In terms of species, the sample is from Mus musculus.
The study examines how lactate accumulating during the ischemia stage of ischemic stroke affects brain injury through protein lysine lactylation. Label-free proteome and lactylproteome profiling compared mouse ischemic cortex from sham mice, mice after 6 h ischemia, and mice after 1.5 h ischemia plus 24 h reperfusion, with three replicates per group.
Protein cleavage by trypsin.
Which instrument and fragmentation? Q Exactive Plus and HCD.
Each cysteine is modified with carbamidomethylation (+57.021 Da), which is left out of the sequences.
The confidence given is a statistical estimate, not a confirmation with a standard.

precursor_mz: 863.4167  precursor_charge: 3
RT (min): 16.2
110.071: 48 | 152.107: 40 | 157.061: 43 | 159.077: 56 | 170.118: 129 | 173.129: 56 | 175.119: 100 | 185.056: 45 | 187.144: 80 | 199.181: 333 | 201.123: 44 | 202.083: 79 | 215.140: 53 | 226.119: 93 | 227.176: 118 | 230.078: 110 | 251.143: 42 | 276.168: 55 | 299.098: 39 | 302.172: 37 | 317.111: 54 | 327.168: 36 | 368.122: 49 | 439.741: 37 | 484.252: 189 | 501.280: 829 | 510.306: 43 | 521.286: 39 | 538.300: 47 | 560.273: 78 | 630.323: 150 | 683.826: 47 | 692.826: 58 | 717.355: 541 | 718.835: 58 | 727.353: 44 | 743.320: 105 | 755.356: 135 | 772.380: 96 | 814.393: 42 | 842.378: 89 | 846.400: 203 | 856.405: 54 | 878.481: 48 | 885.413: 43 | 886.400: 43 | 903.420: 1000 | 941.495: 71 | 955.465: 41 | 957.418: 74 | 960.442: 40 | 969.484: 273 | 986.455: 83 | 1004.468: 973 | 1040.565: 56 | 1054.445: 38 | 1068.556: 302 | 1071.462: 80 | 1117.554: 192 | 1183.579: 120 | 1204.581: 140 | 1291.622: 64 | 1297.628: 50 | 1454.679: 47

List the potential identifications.
IISSHGCK[hydroxyisobutyryl]VDNSSLTGESEPQTR (90%)

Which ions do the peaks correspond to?
903.420: y8
1004.468: y9
501.280: y4
717.355: y6
199.181: a2
1068.556: b9
969.484: b8
846.400: y7
1117.554: y10
484.252: y4-NH3
630.323: y5
1204.581: y11
755.356: b7
1183.579: b10
227.176: b2
230.078: DN internal
175.119: y1
226.119: PQ internal
986.455: y9-H2O
187.144: LT-CO internal
202.083: NS internal
941.495: a8
1291.622: y12
692.826: b12^2+
159.077: TG internal
1040.565: a9
173.129: IS-CO internal
276.168: y2
317.111: DNS internal
215.140: LT internal
1297.628: b11
110.071: imm H
1454.679: b13-NH3
683.826: b12-H2O^2+
538.300: b5
201.123: IS internal
727.353: b13-H2O^2+
886.400: y8-NH3
510.306: a5
885.413: y8-H2O
251.143: y4^2+
299.098: DNS-H2O internal
302.172: SLT internal
327.168: PQT internal

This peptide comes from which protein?
Sodium/potassium-transporting ATPase subunit alpha-2 (Atp1a2, Q6PIE5), residues 203 to 225.

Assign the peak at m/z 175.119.
The m/z 175.119 peak is y1, meaning the last residue (R), charge 1+.

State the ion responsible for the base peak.
For m/z 903.420, the assignment is y8: the last 8 residues (GESEPQTR), charge 1+.

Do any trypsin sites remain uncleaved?
No.